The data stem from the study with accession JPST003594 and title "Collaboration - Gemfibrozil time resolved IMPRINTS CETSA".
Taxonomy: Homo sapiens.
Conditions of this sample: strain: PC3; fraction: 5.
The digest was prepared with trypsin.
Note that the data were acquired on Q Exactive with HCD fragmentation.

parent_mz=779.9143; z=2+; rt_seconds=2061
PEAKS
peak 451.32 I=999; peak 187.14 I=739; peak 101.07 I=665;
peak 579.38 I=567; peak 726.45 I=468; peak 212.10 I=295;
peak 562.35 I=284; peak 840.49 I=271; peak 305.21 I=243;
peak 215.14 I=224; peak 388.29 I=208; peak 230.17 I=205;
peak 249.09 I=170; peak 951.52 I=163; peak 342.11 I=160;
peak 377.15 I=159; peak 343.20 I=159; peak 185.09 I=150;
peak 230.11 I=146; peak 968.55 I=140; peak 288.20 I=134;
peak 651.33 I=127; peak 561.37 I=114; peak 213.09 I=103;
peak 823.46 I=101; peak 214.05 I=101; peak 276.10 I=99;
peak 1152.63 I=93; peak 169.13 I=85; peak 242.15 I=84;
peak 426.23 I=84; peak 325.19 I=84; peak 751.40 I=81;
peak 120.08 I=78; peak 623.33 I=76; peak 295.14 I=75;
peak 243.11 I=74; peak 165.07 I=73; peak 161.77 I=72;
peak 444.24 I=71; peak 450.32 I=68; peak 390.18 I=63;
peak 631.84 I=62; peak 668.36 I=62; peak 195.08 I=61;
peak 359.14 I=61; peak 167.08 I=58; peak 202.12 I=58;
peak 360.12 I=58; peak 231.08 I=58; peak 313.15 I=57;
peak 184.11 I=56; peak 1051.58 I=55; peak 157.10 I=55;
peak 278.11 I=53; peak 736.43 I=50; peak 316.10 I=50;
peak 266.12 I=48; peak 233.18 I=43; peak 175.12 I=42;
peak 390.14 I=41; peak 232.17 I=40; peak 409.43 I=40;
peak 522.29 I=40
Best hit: TLQTM[Oxidation]QNFQK[TMTpro] - 99%
Molecular formula: C61[13C]7H112N16[15N]2O21S
Error: -0.3 ppm
Backbone bonds with an ion: 8 of 9
From protein: Charged multivesicular body protein 2b (CHMP2B, Q9UQN3)
Observed mass: 1557.814 Da
Order not shown by the fragments: T1-L2
Ion assignments: Imm-Q at 101.07, Imm-F at 120.08, a2 at 187.14, int QT-CO at 202.12, int QT-H2O at 212.10, b2 at 215.14, int QT at 230.11, int TM[Oxidation]-H2O at 231.08, int LQ at 242.15, int QN at 243.11, int TM[Oxidation] at 249.09, int M[Oxidation]Q at 276.10, intact tag at 305.21, b3-H2O at 325.19, b3 at 343.20, int QTM[Oxidation]-H2O at 359.14, int QTM[Oxidation] at 377.15, int M[Oxidation]QN at 390.14, int QNF at 390.18, b4-H2O at 426.23, b4 at 444.24, y1 at 451.32, y2-H2O at 561.37, y2-NH3 at 562.35, y2 at 579.38, y3 at 726.45, y4-NH3 at 823.46, y4 at 840.49, y5-NH3 at 951.52, y5 at 968.55, y6-CH4SO at 1051.58, y7-CH4SO at 1152.63